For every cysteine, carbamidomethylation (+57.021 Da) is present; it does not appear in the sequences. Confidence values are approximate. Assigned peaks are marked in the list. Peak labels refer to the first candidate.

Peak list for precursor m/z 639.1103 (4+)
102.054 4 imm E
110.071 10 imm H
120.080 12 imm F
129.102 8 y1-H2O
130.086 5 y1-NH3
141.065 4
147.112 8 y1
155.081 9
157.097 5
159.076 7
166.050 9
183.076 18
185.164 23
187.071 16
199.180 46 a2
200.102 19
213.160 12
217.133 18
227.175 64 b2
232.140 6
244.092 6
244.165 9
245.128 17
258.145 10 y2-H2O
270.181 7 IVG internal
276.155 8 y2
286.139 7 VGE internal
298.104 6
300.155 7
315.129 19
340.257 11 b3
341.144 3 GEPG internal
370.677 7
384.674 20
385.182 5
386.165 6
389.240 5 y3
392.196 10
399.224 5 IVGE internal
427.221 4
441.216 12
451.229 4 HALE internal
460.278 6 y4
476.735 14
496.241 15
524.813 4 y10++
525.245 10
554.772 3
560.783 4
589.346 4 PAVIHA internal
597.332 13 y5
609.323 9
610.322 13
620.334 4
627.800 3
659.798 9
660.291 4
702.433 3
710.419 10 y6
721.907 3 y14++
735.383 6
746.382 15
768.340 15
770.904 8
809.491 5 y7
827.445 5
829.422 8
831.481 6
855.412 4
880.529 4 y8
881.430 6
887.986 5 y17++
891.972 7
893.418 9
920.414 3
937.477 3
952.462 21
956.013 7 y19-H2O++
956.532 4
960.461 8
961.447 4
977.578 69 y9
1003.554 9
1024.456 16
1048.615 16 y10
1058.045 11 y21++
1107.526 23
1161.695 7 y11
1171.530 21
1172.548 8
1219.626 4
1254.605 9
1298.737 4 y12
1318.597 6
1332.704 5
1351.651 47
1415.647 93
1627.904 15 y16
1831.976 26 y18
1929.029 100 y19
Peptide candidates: {"ILIVGEPGFGQGSHLAPAVIHALEK": "99%"}
Calculated mass: 2552.4115 Da; Precursor mass error: +0.2 ppm; Explained intensity: 42%; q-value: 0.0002; Residues the ladder does not order: G5-E6, G10-Q11, G12-S13
Further peaks fit a co-eluting peptide: AQDALPFFMM(ox)HLGYEK [z=3] - b2 200.10, b3 315.13, b4 386.17, y4 496.24, y5 609.32, y6 746.38, y7 893.42, y8 1024.46, y9 1171.53, y10 1318.60, y11 1415.65

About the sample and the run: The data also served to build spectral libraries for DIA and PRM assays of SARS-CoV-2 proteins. The protease used was trypsin. The instrument in this experiment was Orbitrap Fusion Lumos.